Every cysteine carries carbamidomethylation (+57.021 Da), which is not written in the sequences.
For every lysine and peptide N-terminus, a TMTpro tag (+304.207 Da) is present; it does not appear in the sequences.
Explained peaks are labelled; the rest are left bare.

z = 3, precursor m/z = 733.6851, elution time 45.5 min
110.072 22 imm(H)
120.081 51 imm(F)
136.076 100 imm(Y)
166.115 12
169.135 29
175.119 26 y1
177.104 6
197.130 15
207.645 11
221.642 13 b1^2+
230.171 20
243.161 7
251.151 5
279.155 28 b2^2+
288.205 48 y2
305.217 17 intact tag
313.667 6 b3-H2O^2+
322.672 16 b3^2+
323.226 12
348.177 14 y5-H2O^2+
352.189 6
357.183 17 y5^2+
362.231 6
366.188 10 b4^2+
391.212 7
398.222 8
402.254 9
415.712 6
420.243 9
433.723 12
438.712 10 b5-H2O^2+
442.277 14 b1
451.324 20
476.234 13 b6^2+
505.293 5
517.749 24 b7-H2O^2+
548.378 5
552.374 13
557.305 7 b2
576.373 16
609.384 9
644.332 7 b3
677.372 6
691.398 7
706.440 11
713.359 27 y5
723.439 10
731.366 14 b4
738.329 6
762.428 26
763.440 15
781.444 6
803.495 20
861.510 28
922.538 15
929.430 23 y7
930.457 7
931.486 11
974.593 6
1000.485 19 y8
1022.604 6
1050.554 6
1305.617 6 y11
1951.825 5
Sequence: HDSSYGTFASEFYDLR (very high, 99%)
Monoisotopic mass: 2198.0241 Da
Error: +4.3 ppm
Matched intensity: 55%
Bond coverage: 11 of 15
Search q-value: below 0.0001
Protein match: DOMON domain-containing protein FRRS1L (Frrs1l, B1AXV0)
Location: 59-74
Species: Mus musculus
Looks chimeric with: GLESAVIYGSLPPGTK [z=3] - 451.324 y1, 552.374 y2, 691.398 b4, 706.440 y4, 803.495 y5, 861.510 b6, 974.593 b7

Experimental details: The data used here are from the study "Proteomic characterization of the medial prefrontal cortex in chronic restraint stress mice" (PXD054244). The sample material stems from Mus musculus. Sample conditions: material: medial prefrontal cortex. Enzymatic digestion was performed using trypsin. Instrument = Orbitrap Fusion Lumos.